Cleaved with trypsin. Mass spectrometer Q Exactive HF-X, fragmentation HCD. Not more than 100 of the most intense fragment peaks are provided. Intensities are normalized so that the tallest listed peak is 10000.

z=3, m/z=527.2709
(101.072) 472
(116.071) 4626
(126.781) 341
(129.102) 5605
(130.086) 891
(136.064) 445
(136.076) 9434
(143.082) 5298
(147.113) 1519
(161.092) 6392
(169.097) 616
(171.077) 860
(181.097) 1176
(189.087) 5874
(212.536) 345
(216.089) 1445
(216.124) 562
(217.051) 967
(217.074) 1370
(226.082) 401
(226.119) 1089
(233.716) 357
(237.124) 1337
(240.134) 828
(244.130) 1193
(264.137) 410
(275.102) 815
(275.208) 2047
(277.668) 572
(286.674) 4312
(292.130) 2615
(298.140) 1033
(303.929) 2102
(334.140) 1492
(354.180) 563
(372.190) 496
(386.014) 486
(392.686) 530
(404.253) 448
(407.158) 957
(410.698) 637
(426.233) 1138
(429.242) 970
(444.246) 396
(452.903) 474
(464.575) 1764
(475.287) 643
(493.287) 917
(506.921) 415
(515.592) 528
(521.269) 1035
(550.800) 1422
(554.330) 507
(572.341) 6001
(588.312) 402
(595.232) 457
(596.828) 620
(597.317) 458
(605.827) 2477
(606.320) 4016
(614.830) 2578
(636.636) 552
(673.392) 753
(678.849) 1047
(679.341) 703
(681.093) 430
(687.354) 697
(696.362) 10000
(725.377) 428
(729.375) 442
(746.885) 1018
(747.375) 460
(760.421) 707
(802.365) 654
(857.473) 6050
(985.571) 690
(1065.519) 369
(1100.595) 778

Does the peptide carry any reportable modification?
No.

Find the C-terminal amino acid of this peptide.
Lysine, written K.

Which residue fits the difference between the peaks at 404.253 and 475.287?
Here the gap is 71.034, a match for alanine (A) with its residue mass of 71.037.

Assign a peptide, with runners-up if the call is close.
STYQDKPSTPAEKK
Confidence: 0.99
Close rivals: none

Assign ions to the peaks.
101.072 Q immonium
129.102 y1-H2O
130.086 y1-NH3
136.076 Y immonium
147.113 y1
161.092 a2
169.097 int(PA)
171.077 b2-H2O
189.087 b2
244.130 int(DK)
264.137 int(YQ-CO)
275.208 y2
277.668 y5-H2O 2+
286.674 y5 2+
292.130 int(YQ)
298.140 int(PAE)
334.140 b3-H2O
372.190 int(QDK)
404.253 y3
407.158 int(YQD)
410.698 b7 2+
426.233 int(PAEK)
429.242 y8 2+
464.575 y12 3+
475.287 y4
493.287 y9 2+
521.269 parent-H2O 3+
550.800 y10 2+
554.330 y5-H2O
572.341 y5
595.232 b5
605.827 y11-H2O 2+
606.320 y11-NH3 2+
614.830 y11 2+
673.392 y6
687.354 y12-H2O 2+
696.362 y12 2+
746.885 y13 2+
760.421 y7
857.473 y8
985.571 y9
1100.595 y10